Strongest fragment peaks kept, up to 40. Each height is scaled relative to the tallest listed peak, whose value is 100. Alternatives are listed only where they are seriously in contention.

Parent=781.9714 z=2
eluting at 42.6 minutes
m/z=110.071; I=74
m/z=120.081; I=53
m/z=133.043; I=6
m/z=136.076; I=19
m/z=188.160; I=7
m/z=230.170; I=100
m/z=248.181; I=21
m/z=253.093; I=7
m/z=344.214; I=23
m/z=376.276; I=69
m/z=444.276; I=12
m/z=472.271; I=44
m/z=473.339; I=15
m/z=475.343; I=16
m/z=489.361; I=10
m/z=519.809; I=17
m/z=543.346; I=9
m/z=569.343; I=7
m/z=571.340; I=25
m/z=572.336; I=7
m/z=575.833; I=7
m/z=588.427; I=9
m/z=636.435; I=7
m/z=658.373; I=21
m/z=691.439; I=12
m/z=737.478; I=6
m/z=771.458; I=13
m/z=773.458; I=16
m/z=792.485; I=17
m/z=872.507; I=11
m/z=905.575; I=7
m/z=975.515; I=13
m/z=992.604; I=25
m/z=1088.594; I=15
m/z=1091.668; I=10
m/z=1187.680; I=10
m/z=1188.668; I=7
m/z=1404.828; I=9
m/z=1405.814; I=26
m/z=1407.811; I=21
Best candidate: (tmt)-NQVSLTCLVK(tmt) [0.99]
Modifications: a TMT 6/10/11-plex tag on the N-terminus and a TMT 6/10/11-plex tag on K10; Error: +1.0 ppm; Explained intensity: 59%; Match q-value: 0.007
Annotated peaks: 230.170 is tag ion, 344.214 is b(1), 376.276 is y(1), 444.276 is a(2), 472.271 is b(2), 475.343 is y(2), 543.346 is a(3), 571.340 is b(3), 588.427 is y(3), 658.373 is b(4), 691.439 is y(4), 771.458 is b(5), 773.458 is parent-NH3++, 792.485 is y(5), 872.507 is b(6), 905.575 is y(6), 975.515 is b(7), 992.604 is y(7), 1088.594 is b(8), 1091.668 is y(8), 1187.680 is b(9)

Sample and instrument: Species of origin: Homo sapiens. Digestion enzyme: trypsin. Acquisition: HCD on Orbitrap Exploris 480.